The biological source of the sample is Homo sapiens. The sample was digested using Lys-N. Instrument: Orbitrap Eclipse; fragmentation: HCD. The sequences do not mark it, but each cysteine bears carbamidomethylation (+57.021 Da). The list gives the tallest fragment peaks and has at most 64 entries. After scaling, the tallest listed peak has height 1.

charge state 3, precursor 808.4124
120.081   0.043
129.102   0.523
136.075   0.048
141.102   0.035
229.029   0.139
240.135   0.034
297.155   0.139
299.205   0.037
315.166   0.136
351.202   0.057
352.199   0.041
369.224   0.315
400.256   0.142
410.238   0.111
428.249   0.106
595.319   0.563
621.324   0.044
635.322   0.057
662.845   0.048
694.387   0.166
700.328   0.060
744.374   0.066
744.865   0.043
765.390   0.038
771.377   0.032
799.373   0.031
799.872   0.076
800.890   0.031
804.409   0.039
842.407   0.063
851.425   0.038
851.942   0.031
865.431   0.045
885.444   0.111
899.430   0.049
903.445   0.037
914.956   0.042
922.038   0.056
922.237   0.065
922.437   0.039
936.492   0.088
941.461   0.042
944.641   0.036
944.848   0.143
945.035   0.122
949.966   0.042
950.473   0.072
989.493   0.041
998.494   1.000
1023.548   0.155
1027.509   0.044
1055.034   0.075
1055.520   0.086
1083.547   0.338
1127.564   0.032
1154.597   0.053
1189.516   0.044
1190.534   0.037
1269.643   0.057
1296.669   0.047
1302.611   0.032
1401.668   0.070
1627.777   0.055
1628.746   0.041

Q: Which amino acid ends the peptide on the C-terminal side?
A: Proline, i.e. P.

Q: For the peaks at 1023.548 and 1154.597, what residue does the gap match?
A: The peaks are 131.049 apart, matching methionine (M) with residue mass 131.040.

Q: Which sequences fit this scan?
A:
1) (+42.01)-SKGLPETRTDAAMSELVPEPRP | confident

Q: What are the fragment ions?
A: y3 369.224 | y5 595.319 | y6 694.387 | y9 1023.548 | y10 1154.597 | y12 1296.669 | y16 2+ 885.444 | y17 2+ 949.966 | y18 2+ 998.494 | y19 2+ 1055.034 | y20 2+ 1083.547 | b3 315.166 | b4 428.249 | b10 1127.564 | b12 1269.643 | b12 2+ 635.322 | b16 2+ 865.431 | b17 2+ 914.956 | y3-NH3 352.199 | y17-NH3 2+ 941.461 | y18-H2O 2+ 989.493 | b2-H2O 240.135 | b3-H2O 297.155 | b4-H2O 410.238 | b15-H2O 2+ 799.872 | a4 400.256 | int KGL 299.205 | int PETRTD 700.328 | y17 2+ isotope 950.473

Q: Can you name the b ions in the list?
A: b3, b4, b10, b12, b16 and b17.

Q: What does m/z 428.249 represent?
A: Ion: b4. m/z: 428.249. Corresponds to the first 4 residues (SKGL), charge 1+.

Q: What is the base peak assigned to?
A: The peak at m/z 998.494 is y18 2+: the last 18 residues (PETRTDAAMSELVPEPRP), charge 2+.

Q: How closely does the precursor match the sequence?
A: Since the calculated m/z is 808.4127, the error works out to -0.4 ppm.